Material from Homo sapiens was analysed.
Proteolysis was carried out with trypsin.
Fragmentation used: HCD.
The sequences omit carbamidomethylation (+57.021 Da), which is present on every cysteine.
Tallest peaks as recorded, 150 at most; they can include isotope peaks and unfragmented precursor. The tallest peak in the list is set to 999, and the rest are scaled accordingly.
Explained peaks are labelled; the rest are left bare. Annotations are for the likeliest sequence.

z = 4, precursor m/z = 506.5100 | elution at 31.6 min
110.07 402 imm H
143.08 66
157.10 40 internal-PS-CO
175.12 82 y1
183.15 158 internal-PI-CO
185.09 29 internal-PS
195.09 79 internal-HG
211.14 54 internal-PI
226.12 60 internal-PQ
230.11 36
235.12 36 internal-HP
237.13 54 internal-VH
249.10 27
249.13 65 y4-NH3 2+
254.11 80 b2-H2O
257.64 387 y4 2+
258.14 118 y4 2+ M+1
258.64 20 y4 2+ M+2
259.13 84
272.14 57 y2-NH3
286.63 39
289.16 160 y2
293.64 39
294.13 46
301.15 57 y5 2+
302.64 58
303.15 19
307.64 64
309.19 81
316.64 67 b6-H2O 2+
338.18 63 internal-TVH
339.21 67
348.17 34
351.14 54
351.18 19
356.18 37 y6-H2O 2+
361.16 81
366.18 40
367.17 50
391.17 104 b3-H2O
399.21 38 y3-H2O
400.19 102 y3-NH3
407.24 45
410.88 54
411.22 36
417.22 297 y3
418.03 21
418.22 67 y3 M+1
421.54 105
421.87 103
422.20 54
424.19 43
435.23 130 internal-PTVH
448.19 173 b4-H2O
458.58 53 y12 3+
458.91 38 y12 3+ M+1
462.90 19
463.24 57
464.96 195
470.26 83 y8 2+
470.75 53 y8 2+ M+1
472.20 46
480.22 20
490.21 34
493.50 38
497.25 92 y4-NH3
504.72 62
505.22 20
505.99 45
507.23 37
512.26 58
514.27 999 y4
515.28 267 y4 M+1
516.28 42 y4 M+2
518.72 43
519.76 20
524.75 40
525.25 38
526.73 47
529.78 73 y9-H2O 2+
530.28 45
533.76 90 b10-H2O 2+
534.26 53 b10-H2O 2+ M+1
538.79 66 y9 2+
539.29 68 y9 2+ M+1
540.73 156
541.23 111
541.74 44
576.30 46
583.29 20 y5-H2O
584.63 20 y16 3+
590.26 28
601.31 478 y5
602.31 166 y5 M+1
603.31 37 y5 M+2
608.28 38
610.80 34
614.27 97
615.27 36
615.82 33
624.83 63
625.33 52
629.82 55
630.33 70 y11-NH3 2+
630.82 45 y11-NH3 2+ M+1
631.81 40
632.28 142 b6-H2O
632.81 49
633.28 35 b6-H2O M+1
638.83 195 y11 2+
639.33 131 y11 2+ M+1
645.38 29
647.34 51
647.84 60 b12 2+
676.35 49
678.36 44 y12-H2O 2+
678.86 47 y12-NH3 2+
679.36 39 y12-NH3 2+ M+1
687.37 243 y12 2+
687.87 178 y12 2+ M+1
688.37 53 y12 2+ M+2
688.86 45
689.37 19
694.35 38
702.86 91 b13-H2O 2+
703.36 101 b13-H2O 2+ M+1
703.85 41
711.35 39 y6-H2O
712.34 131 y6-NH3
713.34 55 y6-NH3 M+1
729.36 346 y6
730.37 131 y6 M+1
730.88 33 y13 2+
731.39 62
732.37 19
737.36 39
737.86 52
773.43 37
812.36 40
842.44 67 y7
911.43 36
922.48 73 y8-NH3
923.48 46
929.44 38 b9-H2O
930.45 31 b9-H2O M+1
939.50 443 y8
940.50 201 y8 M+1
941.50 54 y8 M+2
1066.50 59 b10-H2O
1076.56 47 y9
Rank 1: [+42.0106]-TQHGPSPTVHPIQSPQNR
Assignment confidence: 99%
PTMs: acetylation on the N-terminus | Monoisotopic mass: 2022.0031 Da | Share of listed intensity explained: 71% | Backbone bonds with an ion: 13 of 17 | Protein match: Cytosolic arginine sensor for mTORC1 subunit 1 (CASTOR1, Q8WTX7) | Residues: 166-183 | Measured neutral mass: 2022.011 Da | Order taken from the database: T1-Q2, H3-P5, T8-V9